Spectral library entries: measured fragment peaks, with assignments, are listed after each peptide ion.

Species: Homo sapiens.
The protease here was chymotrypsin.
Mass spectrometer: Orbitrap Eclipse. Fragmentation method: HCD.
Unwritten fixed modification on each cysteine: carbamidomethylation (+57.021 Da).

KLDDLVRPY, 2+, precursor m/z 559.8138
120.080	13	?
125.058	3	?
129.093	5	?
129.102	56	?
131.070	4	?
132.078	2	?
132.102	2	?
133.085	19	?
136.075	9	Y immonium
143.117	2	?
155.070	9	?
156.076	14	?
159.091	5	?
166.086	10	?
169.134	5	?
171.012	3	?
171.112	4	?
173.080	5	?
173.128	5	?
177.111	9	?
181.572	6	?
183.113	2	?
184.069	3	?
187.108	3	?
187.143	20	?
191.117	5	?
195.122	3	?
197.127	4	?
197.164	11	?
201.101	3	?
201.123	7	?
213.086	3	?
215.102	18	?
215.139	27	?
217.081	6	?
219.114	5	?
223.153	3	?
224.175	4	b2-H2O
225.158	4	b2-NH3
226.154	4	?
229.094	6	?
229.117	7	?
230.080	3	?
239.149	6	?
242.185	6	b2
245.185	11	?
247.110	6	?
253.124	5	?
255.149	4	?
269.158	5	?
272.124	4	?
272.177	3	?
274.198	2	?
279.133	15	y2
284.161	3	b5-H2O²⁺
298.139	56	?
305.161	4	?
312.155	7	?
316.110	5	?
316.150	68	?
319.141	3	?
328.225	4	?
330.166	4	?
331.176	3	?
333.155	4	?
339.201	5	b3-H2O
342.177	5	?
344.145	5	internal LDD
346.233	4	?
349.185	4	?
357.216	6	b3
365.216	4	?
383.229	23	?
399.216	4	?
401.237	15	?
411.224	27	?
418.210	4	y3-NH3
429.235	8	?
435.238	5	y3
443.255	4	?
472.239	5	b4
477.242	7	?
499.277	4	?
515.257	4	?
534.300	11	y4
543.302	20	?
551.299	13	p-NH3²⁺
599.314	6	?
647.387	24	y5
712.401	5	?
762.415	34	y6
823.476	4	?
827.449	6	?
840.489	4	b7
877.288	2	?
877.440	100	y7
990.525	68	y8
1000.509	7	?
Estimated confidence: 99%